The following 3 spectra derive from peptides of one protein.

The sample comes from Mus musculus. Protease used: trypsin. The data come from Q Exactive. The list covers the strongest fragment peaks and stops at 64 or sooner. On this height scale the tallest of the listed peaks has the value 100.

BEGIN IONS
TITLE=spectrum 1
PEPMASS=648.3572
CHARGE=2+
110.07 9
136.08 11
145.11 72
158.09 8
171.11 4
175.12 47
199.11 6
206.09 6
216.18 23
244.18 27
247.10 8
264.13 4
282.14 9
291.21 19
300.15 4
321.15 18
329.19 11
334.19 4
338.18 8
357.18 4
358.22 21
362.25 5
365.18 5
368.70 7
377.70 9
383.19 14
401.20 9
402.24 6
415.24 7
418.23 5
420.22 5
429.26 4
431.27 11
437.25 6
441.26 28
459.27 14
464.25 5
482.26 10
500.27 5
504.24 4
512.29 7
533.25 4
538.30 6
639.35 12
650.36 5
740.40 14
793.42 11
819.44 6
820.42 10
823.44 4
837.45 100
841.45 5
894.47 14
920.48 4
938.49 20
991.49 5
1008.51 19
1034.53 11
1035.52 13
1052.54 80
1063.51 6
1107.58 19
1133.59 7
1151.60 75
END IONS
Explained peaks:
| m/z | ion |
|---|---|
| 136.08 | immonium Y |
| 145.11 | tag ion |
| 158.09 | y1-NH3 |
| 171.11 | int TP-CO |
| 175.12 | y1 |
| 199.11 | int TP |
| 216.18 | a1 |
| 244.18 | b1 |
| 282.14 | int TPT-H2O |
| 300.15 | int TPT |
| 321.15 | y2-NH3 |
| 338.18 | y2 |
| 358.22 | b2 |
| 401.20 | int TPTT |
| 420.22 | y3-NH3 |
| 431.27 | a3 |
| 437.25 | y3 |
| 441.26 | b3-H2O |
| 459.27 | b3 |
| 500.27 | int PTTTV |
| 538.30 | y4 |
| 639.35 | y5 |
| 740.40 | y6 |
| 819.44 | y7-H2O |
| 820.42 | y7-NH3 |
| 837.45 | y7 |
| 841.45 | b7-H2O |
| 920.48 | y8-H2O |
| 938.49 | y8 |
| 1034.53 | y9-H2O |
| 1035.52 | y9-NH3 |
| 1052.54 | y9 |
Rank 1: [+144.1021]-VNTPTTTVYR
Match confidence: 0.99

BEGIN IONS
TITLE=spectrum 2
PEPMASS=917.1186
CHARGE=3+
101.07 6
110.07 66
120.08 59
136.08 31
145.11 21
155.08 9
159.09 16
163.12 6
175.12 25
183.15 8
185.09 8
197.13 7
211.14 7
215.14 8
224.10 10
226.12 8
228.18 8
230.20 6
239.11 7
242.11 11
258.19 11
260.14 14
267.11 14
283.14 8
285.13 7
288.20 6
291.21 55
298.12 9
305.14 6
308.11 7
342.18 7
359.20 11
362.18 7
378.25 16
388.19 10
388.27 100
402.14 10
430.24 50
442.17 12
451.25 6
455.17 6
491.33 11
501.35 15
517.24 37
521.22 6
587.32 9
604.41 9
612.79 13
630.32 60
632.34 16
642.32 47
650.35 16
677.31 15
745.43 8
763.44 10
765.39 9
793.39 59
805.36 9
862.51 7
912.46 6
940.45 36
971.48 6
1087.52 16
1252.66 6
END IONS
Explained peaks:
| m/z | ion |
|---|---|
| 101.07 | immonium Q |
| 110.07 | immonium H |
| 120.08 | immonium F |
| 136.08 | immonium Y |
| 145.11 | tag ion |
| 155.08 | int PG |
| 183.15 | int LP-CO |
| 185.09 | int SP |
| 211.14 | int LP |
| 224.10 | int SPG-H2O |
| 239.11 | int HE-CO |
| 242.11 | int SPG |
| 260.14 | b1 |
| 267.11 | int HE |
| 285.13 | int FH |
| 291.21 | y1 |
| 308.11 | int C[+57.0215]F |
| 388.19 | b2 |
| 388.27 | y2 |
| 402.14 | int PGSC[+57.0215] |
| 455.17 | int C[+57.0215]FF |
| 501.35 | y3 |
| 517.24 | b3 |
| 612.79 | b8(2+) |
| 630.32 | b4 |
| 677.31 | b9(2+) |
| 765.39 | a5 |
| 793.39 | b5 |
| 912.46 | a6 |
| 940.45 | b6 |
| 1087.52 | b7 |
Rank 1: [+144.1021]-DQELYFFHELSPGSC[+57.0215]FFLPK[+144.1021]
Match confidence: 0.99

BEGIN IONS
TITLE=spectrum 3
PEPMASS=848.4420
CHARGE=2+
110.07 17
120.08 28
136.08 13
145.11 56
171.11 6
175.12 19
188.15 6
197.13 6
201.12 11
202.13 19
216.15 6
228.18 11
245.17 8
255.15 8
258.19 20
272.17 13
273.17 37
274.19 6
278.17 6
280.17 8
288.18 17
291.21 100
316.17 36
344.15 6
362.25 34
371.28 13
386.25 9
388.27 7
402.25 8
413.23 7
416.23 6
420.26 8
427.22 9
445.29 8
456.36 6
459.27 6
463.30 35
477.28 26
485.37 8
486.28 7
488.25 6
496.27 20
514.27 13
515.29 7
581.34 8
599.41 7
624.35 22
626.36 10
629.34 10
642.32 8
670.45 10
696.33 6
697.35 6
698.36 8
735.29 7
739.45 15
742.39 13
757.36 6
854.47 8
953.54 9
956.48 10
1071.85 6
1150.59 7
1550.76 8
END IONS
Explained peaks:
| m/z | ion |
|---|---|
| 120.08 | immonium F |
| 145.11 | tag ion |
| 245.17 | a1 |
| 273.17 | b1 |
| 274.19 | y1-NH3 |
| 291.21 | y1 |
| 386.25 | b2 |
| 402.25 | y2-H2O |
| 420.26 | y2 |
| 459.27 | y3-H2O |
| 477.28 | y3 |
| 515.29 | b3 |
| 624.35 | y4 |
| 629.34 | b4 |
| 698.36 | b5-H2O |
Rank 1: [+144.1021]-QLENSLNEFGEK[+144.1021]
Match confidence: 0.99

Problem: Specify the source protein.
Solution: Threonine--tRNA ligase 1, cytoplasmic (Tars1, Q9D0R2).

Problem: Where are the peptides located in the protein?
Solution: VNTPTTTVYR (243-252), DQELYFFHELSPGSCFFLPK (328-347), QLENSLNEFGEK (517-528).

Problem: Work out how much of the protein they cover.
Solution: Coverage = 42/722 residues = 6%.